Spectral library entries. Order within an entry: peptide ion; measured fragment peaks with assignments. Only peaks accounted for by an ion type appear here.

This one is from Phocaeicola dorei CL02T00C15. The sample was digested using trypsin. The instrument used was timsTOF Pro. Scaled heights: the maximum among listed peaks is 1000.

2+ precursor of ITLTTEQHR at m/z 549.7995
    (386.193,81) = y6++
    (442.732,127) = y7++
    (493.256,250) = y8++
    (540.787,62) = precursor-H2O++
    (541.276,106) = precursor-NH3++
    (569.278,179) = y4+
    (670.329,465) = y5+
    (771.370,1000) = y6+
    (867.443,113) = y7-NH3+
    (884.455,718) = y7+
    (985.500,267) = y8+
Assignment confidence: almost certain, 99%